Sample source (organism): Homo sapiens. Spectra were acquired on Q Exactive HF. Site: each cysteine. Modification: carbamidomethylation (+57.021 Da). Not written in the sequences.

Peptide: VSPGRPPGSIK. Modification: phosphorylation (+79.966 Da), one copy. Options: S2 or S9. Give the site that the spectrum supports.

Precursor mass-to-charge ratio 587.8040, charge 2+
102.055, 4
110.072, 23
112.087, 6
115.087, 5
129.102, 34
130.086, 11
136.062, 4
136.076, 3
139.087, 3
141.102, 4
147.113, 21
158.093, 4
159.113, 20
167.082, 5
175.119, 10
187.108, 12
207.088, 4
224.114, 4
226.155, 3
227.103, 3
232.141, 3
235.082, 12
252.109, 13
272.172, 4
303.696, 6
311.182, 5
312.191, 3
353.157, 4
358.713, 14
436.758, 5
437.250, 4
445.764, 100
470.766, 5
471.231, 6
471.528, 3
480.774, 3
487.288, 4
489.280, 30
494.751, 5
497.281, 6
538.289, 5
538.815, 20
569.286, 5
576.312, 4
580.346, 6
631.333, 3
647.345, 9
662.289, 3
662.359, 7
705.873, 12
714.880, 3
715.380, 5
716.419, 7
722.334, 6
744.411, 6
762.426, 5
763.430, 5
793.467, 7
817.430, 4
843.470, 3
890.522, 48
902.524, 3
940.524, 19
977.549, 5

The peptide is VSPGRPPGS[Phospho]IK, with the modification on S9. b2 at 187.108, y9(2+) at 494.751 and b5 at 497.281 will fit S9 but will not fit S2.

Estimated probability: 99%
Peak assignments:
* 147.113 = y1 +K
* 494.751 = y9(2+)
* 187.108 = b2 +VS
* 497.281 = b5 +PGR
* 129.102 = y1-H2O
* 130.086 = y1-NH3
* 580.346 = y6-H3PO4
* 793.467 = y8-H3PO4
* 890.522 = y9-H3PO4
* 445.764 = y9-H3PO4(2+)
* 977.549 = y10-H3PO4
* 489.280 = y10-H3PO4(2+)
* 817.430 = b9-H3PO4
* 159.113 = a2
* 538.815 = prec-H3PO4(2+)
* 311.182 = internal PGR
* 112.087 = imm. R-NH3